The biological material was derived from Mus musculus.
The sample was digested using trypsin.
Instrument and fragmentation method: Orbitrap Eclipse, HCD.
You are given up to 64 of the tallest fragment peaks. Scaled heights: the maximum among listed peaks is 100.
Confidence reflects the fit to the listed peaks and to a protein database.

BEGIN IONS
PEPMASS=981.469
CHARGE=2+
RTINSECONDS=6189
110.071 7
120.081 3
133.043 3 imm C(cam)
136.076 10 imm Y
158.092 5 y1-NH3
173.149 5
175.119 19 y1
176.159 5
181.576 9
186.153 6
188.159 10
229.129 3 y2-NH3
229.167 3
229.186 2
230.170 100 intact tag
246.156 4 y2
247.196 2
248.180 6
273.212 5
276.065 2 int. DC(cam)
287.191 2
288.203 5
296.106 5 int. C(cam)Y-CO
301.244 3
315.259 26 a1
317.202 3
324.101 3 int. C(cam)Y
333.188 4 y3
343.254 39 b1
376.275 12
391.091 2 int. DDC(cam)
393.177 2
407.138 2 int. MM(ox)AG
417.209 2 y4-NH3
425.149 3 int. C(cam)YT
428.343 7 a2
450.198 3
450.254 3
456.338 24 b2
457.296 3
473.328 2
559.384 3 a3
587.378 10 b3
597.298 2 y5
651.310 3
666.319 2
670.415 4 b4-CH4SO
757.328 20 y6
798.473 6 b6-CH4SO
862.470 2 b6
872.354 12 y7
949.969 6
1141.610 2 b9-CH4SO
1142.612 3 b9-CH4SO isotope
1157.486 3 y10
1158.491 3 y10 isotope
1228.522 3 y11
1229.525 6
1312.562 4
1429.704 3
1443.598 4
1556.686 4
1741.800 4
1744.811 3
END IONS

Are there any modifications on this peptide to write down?
Yes, it bears a TMT 6/10/11-plex tag on the N-terminus, oxidation on M4 and carbamidomethylation on C10.

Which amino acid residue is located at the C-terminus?
Arginine, i.e. R.

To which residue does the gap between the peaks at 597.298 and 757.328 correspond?
For a gap of 160.030, the match is cysteine (C) with carbamidomethylation, with residue mass 160.031.

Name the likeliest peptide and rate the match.
(tmt)-LLMM(ox)AGIDDC(cam)YTSAR
Probability correct: 98%
Not ruled out: none

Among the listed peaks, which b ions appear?
b1, b2, b3 and b6.

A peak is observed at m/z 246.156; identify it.
The identity of the m/z 246.156 peak is y2: the last 2 residues (AR), charge 1+.